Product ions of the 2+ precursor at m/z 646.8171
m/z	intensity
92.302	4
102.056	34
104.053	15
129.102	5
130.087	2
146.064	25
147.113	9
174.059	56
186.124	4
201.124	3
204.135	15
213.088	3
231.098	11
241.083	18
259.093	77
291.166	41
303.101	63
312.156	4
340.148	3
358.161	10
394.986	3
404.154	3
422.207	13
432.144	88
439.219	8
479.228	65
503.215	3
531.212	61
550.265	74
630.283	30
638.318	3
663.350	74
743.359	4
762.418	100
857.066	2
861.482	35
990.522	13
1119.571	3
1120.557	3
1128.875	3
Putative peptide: (+42.01)-MEEVVIAGMSGK [99%]
Modifications: acetylation on the N-terminus
Monoisotopic mass: 1291.6152 Da
Precursor mass error: +3.4 ppm
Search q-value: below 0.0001
Source protein: Fatty acid synthase (Fasn, P19096)
Residues: 1-12
Observed mass: 1291.620 Da
Stretches of unproven order: none
Ion assignments: y1+ 147.11, y2+ 204.14, y3+ 291.17, y4+ 422.21, y5+ 479.23, y6+ 550.27, y7+ 663.35, y8+ 762.42, y9+ 861.48, y10+ 990.52, y11+ 1119.57, b1+ 174.06, b2+ 303.10, b3+ 432.14, b4+ 531.21, b5+ 630.28, b6+ 743.36, y1-H2O+ 129.10, y1-NH3+ 130.09, y2-H2O+ 186.12, a1+ 146.06, a4+ 503.22, int. EE-CO 231.10, int. EE-H2O 241.08, int. EE 259.09, int. EEV-H2O 340.15, int. EEV 358.16, Imm-E 102.06, Imm-M 104.05

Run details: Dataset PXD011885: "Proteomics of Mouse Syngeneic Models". Sampled organism(s): Mus musculus. Sample details: strain: MC38; tumor type: colorectal cancer; extract: membrane-enriched fraction. The digestion used trypsin. For these measurements the instrument was Q Exactive and fragmentation was done by HCD.